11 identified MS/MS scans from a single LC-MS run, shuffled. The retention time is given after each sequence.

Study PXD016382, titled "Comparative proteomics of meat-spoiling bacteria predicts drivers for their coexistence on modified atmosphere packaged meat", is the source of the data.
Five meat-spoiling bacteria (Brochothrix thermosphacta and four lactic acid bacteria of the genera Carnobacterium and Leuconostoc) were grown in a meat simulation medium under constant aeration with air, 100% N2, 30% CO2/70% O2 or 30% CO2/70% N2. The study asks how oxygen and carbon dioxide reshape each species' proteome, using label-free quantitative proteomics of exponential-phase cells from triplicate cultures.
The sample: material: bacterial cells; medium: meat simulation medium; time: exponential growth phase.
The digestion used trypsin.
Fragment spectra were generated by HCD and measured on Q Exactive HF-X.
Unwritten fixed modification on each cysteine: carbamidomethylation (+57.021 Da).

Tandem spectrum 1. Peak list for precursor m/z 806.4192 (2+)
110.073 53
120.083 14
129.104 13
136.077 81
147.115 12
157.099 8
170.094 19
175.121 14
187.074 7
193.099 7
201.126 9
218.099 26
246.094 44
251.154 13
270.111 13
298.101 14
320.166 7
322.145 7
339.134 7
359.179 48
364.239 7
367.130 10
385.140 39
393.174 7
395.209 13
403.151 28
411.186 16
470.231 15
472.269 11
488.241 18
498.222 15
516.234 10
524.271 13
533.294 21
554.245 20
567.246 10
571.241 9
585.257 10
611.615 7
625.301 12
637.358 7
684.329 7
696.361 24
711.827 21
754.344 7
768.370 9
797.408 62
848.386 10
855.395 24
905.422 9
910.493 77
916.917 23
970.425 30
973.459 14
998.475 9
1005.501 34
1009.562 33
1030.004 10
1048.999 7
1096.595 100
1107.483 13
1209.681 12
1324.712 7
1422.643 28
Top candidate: EGTDISVITYGAMVR (prob. 99%)
Fragment assignments: 136.077 immonium Y | 175.121 y1 | 187.074 b2 | 201.126 int IS | 270.111 b3-18 | 322.145 int TYG | 359.179 int GAMV | 385.140 b4-18 | 403.151 b4 | 488.241 a5 | 498.222 b5-18 | 516.234 b5 | 533.294 y5 | 585.257 b6-18 | 684.329 b7-18 | 696.361 y6 | 797.408 y7 | 910.493 y8 | 1009.562 y9 | 1096.595 y10 | 1209.681 y11 | 1324.712 y12
Elution time: 53.4 minutes

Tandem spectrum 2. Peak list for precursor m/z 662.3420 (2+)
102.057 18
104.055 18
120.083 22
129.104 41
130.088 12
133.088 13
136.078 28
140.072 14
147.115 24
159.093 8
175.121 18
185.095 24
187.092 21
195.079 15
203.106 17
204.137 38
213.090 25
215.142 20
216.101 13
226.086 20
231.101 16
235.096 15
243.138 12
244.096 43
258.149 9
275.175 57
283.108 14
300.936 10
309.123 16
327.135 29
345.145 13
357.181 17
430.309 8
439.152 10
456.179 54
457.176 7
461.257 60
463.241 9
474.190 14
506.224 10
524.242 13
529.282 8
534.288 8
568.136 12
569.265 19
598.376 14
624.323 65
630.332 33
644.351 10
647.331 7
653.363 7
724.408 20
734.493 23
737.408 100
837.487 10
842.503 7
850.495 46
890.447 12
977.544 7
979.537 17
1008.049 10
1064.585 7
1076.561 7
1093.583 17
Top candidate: ETNEILYWAGK (prob. 99%)
Fragment assignments: 102.057 a1 | 129.104 y1-18 | 130.088 y1-17 | 136.078 immonium Y | 147.115 y1 | 159.093 immonium W | 203.106 a2 | 204.137 y2 | 213.090 b2-18 | 215.142 int EI-28 | 216.101 int TN | 226.086 int NE-18 | 231.101 b2 | 243.138 int EI | 244.096 int NE | 258.149 y3-17 | 275.175 y3 | 327.135 b3-18 | 345.145 b3 | 357.181 int NEI | 456.179 b4-18 | 461.257 y4 | 463.241 int LYW | 474.190 b4 | 569.265 b5-18 | 624.323 y5 | 737.408 y6 | 850.495 y7 | 979.537 y8 | 1076.561 y9-17 | 1093.583 y9
Elution time: 51.5 minutes

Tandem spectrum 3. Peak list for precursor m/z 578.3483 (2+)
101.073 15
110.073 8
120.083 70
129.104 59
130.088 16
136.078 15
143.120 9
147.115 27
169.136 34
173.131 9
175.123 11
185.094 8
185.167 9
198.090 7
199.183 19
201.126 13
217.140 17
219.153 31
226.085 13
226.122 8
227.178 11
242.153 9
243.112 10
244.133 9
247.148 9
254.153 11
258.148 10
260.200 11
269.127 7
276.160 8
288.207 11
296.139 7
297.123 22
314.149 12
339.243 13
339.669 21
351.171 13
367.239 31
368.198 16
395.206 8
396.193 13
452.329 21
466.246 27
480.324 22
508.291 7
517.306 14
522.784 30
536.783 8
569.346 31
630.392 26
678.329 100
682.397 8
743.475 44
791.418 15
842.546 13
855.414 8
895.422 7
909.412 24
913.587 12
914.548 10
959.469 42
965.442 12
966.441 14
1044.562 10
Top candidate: QNAVLLEQIK (prob. 99%)
Fragment assignments: 101.073 a1 | 129.104 y1-18 | 130.088 y1-17 | 147.115 y1 | 226.085 b2-17 | 243.112 b2 | 260.200 y2 | 296.139 b3-18 | 297.123 b3-17 | 314.149 b3 | 395.206 b4-18 | 396.193 b4-17 | 508.291 b5-18 | 517.306 y4 | 569.346 p-18(2+) | 630.392 y5 | 743.475 y6 | 842.546 y7 | 913.587 y8
Elution time: 45.3 minutes

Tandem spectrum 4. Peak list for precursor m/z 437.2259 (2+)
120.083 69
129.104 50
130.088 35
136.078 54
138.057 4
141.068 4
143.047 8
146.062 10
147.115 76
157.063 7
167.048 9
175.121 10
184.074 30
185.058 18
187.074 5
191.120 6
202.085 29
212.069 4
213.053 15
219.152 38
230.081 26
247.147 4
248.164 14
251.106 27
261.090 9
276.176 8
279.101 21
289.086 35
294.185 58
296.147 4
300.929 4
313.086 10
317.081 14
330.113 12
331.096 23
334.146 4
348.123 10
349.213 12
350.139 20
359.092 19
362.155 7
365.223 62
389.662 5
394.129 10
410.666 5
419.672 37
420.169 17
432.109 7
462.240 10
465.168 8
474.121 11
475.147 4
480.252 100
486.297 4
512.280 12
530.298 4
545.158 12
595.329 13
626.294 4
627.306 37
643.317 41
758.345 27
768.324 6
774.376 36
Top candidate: VFDYTTK (prob. 99%)
Fragment assignments: 120.083 immonium F | 129.104 y1-18 | 130.088 y1-17 | 136.078 immonium Y | 147.115 y1 | 219.152 a2 | 247.147 b2 | 248.164 y2 | 349.213 y3 | 512.280 y4 | 626.294 b5 | 627.306 y5 | 774.376 y6
Likely co-fragmented peptide: NDYDAFK (2+), giving 230.081 b2 | 294.185 y2 | 365.223 y3 | 480.252 y4 | 643.317 y5 | 758.345 y6
Elution time: 34.3 minutes

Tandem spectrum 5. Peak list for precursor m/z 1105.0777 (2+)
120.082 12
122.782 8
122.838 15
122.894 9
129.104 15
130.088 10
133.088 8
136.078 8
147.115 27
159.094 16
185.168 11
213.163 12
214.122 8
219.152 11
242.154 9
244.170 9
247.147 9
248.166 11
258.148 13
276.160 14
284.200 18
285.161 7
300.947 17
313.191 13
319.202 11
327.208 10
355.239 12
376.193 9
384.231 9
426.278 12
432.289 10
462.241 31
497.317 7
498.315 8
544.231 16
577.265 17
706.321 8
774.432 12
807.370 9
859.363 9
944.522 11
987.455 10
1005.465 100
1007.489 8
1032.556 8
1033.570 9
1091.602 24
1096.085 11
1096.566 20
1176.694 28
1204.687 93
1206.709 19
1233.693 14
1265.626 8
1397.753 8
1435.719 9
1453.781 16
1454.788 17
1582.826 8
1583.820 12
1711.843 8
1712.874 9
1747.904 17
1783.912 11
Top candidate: VRELFEGIFIPTTEDWEK (prob. 99%)
Fragment assignments: 120.082 immonium F | 129.104 y1-18 | 130.088 y1-17 | 147.115 y1 | 159.094 immonium W | 258.148 y2-18 | 276.160 y2 | 462.241 y3 | 498.315 b4 | 544.231 int PTTED | 577.265 y4 | 706.321 y5 | 774.432 b6 | 807.370 y6 | 944.522 b8 | 987.455 y8-18 | 1005.465 y8 | 1091.602 b9 | 1096.085 p-18(2+) | 1096.566 p-17(2+) | 1176.694 a10 | 1204.687 b10 | 1265.626 y10 | 1435.719 y12 | 1711.843 y14 | 1747.904 b15
Elution time: 60.1 minutes

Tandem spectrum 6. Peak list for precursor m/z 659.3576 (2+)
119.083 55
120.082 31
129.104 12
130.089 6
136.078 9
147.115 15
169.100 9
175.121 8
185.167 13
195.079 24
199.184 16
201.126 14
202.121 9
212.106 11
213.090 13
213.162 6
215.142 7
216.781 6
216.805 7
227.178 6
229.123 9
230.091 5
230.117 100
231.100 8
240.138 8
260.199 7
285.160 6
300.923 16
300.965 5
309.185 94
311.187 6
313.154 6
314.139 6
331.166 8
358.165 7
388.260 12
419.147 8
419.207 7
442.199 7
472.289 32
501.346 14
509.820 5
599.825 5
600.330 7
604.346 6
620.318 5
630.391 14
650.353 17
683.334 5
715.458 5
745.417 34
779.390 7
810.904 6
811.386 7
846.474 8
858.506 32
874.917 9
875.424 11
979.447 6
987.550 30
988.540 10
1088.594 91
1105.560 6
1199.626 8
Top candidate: TQTELDELQLK (prob. 99%)
Fragment assignments: 129.104 y1-18 | 130.089 y1-17 | 147.115 y1 | 201.126 int LD-28 | 202.121 a2 | 212.106 b2-18 | 213.090 b2-17 | 229.123 int LD | 230.117 b2 | 231.100 int TE | 260.199 y2 | 313.154 b3-18 | 314.139 b3-17 | 331.166 b3 | 358.165 int ELD | 388.260 y3 | 442.199 b4-18 | 501.346 y4 | 599.825 y10-18(2+) | 600.330 y10-18(2+) M+1 | 630.391 y5 | 650.353 p-18(2+) | 745.417 y6 | 858.506 y7 | 987.550 y8 | 1088.594 y9 | 1199.626 y10-17
Elution time: 46.1 minutes

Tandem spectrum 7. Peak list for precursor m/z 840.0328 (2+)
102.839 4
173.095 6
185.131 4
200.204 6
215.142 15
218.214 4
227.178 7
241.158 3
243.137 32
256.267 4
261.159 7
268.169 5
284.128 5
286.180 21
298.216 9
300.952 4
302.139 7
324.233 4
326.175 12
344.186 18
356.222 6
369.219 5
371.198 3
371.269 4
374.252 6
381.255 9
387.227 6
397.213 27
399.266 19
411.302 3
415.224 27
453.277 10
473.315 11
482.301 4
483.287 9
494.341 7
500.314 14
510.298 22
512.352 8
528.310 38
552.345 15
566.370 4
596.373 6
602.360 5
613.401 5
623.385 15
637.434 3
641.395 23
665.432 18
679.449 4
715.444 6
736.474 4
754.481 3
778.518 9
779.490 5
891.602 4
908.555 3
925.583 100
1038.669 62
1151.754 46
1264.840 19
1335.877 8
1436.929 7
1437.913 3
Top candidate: LETALILPILEVLNK (prob. 99%)
Fragment assignments: 173.095 int TA | 185.131 int AL | 215.142 a2 | 227.178 int LI | 243.137 b2 | 261.159 y2 | 268.169 int TAL-18 | 284.128 int ETA-18 | 286.180 int TAL | 298.216 int ALI | 302.139 int ETA | 324.233 int ILP | 326.175 b3-18 | 344.186 b3 | 356.222 int ILE | 387.227 a4 | 397.213 b4-18 | 399.266 int TALI | 411.302 int ALIL | 415.224 b4 | 453.277 int PILE | 473.315 y4 | 500.314 a5 | 510.298 b5-18 | 528.310 b5 | 552.345 int PILEV | 602.360 y5 | 613.401 a6 | 623.385 b6-18 | 641.395 b6 | 665.432 int PILEVL | 715.444 y6 | 736.474 b7-18 | 754.481 b7 | 908.555 y8-17 | 925.583 y8 | 1038.669 y9 | 1151.754 y10 | 1264.840 y11 | 1335.877 y12 | 1436.929 y13
Elution time: 69.3 minutes

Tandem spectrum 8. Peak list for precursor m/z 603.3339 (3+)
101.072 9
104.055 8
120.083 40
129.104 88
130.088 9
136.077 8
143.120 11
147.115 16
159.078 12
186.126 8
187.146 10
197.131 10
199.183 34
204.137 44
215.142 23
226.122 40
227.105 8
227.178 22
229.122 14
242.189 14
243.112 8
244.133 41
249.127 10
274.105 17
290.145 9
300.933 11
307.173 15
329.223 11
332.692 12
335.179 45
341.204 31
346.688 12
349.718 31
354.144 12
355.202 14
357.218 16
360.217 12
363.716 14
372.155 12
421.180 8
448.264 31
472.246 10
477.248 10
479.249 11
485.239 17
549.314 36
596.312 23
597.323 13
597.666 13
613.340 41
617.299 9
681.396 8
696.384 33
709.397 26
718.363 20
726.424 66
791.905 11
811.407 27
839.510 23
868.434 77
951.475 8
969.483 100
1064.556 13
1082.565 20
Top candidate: LKENQLLTGDFTLMGK (prob. 99%)
Fragment assignments: 101.072 immonium Q | 104.055 immonium M | 120.083 immonium F | 129.104 y1-18 | 130.088 y1-17 | 147.115 y1 | 159.078 int TG | 186.126 y2-18 | 187.146 int LT-28 | 197.131 int LT-18 | 199.183 int LL-28 | 204.137 y2 | 215.142 int LT | 227.178 int LL | 242.189 b2 | 243.112 int NQ | 249.127 int FT | 274.105 int TGD | 307.173 b5(2+) | 335.179 y3 | 354.144 int ENQ-18 | 355.202 b6-17(2+) | 363.716 b6(2+) | 372.155 int ENQ | 421.180 int TGDF | 448.264 y4 | 485.239 int ENQL | 549.314 y5 | 596.312 b5-17 | 613.340 b5 | 696.384 y6 | 709.397 b6-17 | 726.424 b6 | 811.407 y7 | 839.510 b7 | 868.434 y8 | 951.475 y9-18 | 969.483 y9 | 1064.556 y10-18 | 1082.565 y10
Elution time: 53.6 minutes

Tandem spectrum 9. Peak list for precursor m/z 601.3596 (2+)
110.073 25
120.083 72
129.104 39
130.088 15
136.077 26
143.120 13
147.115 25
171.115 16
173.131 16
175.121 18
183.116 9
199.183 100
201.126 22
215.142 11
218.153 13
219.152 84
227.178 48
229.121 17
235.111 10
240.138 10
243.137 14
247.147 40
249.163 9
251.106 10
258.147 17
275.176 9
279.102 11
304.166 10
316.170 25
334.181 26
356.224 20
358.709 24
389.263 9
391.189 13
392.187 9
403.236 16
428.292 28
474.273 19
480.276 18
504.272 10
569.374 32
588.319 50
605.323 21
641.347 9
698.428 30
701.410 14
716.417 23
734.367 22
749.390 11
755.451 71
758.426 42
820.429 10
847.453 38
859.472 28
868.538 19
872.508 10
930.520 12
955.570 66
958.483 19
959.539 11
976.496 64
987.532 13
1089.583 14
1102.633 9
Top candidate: VFSLGPNLVQK (prob. 99%)
Fragment assignments: 120.083 immonium F | 129.104 y1-18 | 130.088 y1-17 | 147.115 y1 | 219.152 a2 | 247.147 b2 | 258.147 y2-17 | 275.176 y2 | 316.170 b3-18 | 334.181 b3 | 698.428 y6 | 755.451 y7 | 868.538 y8 | 955.570 y9 | 1102.633 y10
Elution time: 51.0 minutes

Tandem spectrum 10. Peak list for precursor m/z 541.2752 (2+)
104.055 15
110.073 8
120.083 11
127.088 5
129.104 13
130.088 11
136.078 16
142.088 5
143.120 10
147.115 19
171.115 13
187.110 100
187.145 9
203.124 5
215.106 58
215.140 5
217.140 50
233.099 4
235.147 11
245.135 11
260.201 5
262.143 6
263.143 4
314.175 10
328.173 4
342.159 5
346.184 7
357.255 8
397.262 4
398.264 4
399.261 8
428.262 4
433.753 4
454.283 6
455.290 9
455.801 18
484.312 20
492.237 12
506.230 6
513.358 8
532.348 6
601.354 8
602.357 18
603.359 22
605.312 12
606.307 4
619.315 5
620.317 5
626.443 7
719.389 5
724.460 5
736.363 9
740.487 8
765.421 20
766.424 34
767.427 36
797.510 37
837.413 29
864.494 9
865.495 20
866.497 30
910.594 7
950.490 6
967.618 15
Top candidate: MLTMITEDK (prob. 99%)
Fragment assignments: 104.055 immonium M | 129.104 y1-18 | 130.088 y1-17 | 147.115 y1 | 217.140 a2 | 245.135 b2 | 262.143 y2 | 328.173 b3-18 | 346.184 b3 | 492.237 y4 | 736.363 y6 | 837.413 y7 | 950.490 y8
Likely co-fragmented peptide: LGLGNIRPLK (2+), giving 171.115 b2 | 260.201 y2 | 357.255 y3 | 513.358 y4 | 626.443 y5 | 724.460 b7 | 740.487 y6 | 797.510 y7 | 910.594 y8 | 967.618 y9
Elution time: 43.6 minutes

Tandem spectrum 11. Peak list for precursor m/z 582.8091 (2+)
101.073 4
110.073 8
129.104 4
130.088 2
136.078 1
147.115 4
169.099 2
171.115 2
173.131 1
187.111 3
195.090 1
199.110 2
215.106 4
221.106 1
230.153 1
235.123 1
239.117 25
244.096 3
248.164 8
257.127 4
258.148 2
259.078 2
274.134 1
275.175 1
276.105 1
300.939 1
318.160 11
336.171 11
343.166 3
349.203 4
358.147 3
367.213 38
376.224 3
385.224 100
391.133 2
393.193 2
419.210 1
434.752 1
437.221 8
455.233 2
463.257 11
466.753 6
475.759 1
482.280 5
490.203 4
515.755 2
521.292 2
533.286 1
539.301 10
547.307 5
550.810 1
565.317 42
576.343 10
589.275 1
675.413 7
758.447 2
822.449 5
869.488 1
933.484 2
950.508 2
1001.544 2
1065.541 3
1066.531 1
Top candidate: VDQM[Oxidation]VLSTQK (prob. 99%)
Fragment assignments: 101.073 immonium Q | 129.104 y1-18 | 130.088 y1-17 | 147.115 y1 | 187.111 a2 | 215.106 b2 | 258.148 y2-17 | 275.175 y2 | 343.166 b3 | 376.224 y3 | 463.257 y4 | 466.753 y8-18(2+) | 475.759 y8(2+) | 490.203 b4 | 550.810 p-64(2+) | 576.343 y5 | 589.275 b5 | 675.413 y6 | 758.447 y7-64 | 822.449 y7 | 933.484 y8-17 | 950.508 y8 | 1001.544 y9-64 | 1065.541 y9
Elution time: 30.1 minutes